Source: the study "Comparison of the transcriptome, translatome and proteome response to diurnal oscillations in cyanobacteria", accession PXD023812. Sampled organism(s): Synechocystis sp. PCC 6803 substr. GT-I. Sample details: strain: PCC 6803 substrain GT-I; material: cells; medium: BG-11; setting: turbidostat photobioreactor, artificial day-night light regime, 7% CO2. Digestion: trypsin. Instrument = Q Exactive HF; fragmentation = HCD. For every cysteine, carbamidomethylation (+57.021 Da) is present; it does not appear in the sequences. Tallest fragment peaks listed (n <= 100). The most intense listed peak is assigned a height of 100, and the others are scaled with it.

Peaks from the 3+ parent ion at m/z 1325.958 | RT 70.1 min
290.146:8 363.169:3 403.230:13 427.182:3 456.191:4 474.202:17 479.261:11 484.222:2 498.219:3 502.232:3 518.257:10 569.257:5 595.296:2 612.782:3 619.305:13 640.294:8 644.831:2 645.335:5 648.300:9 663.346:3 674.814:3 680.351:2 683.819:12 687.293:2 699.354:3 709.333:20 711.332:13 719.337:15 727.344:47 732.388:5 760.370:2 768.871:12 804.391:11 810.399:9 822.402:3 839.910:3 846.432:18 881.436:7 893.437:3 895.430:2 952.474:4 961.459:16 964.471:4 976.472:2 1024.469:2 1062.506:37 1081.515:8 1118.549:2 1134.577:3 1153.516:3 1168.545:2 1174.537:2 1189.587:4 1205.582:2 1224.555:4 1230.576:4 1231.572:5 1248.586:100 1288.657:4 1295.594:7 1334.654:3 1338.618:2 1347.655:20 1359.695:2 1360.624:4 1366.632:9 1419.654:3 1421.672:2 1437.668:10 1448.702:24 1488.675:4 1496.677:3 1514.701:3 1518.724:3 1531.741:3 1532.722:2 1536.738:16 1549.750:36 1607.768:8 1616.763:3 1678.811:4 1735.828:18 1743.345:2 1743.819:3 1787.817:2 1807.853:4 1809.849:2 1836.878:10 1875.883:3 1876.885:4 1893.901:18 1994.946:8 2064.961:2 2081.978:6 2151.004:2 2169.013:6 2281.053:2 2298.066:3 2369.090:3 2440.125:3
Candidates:
1. M[Oxidation]TPQPGVPAEEAAAAVAAESSTGTWTTVWTDNLTDLDR (0.99)
Molecular formula: C170H263N45O63S
Explained intensity: 74%
Bonds covered: 30 of 37
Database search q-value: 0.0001
Species: Synechocystis sp.
Precursor neutral mass: 3974.852 Da
Ions assigned: 290.15 y2 +DR; 403.23 y3 +L; 518.26 y4 +D; 619.31 y5 +T; 732.39 y6 +L; 846.43 y7 +N; 961.46 y8 +D; 1062.51 y9 +T; 1248.59 y10 +W; 1347.66 y11 +V; 1448.70 y12 +T; 1549.75 y13 +T; 1735.83 y14 +W; 1836.88 y15 +T; 1893.90 y16 +G; 1994.95 y17 +T; 2081.98 y18 +S; 2169.01 y19 +S; 2298.07 y20 +E; 2369.09 y21 +A; 2440.13 y22 +A; 474.20 b4; 727.34 b7 +PGV; 895.43 b9 +PA; 1024.47 b10 +E; 1153.52 b11 +E; 1224.56 b12 +A; 1295.59 b13 +A; 1366.63 b14 +A; 1437.67 b15 +A; 1536.74 b16 +V; 1607.77 b17 +A; 1678.81 b18 +A; 1807.85 b19 +E; 1230.58 y10-H2O; 1531.74 y13-H2O; 1532.72 y13-NH3; 1875.88 y16-H2O; 2151.00 y19-H2O; 1616.76 y31-NH3 2+; 456.19 b4-H2O; 663.35 b7-CH4SO; 709.33 b7-H2O; 1419.65 b15-H2O; 1518.72 b16-H2O; 1876.89 b20-H2O; 2064.96 b22-H2O; 699.35 a7; 427.18 internal PAEE; 479.26 internal PQPGV; 498.22 internal PAEEA; 502.23 internal VWTD; 569.26 internal PAEEAA; 1231.57 y10-H2O isotope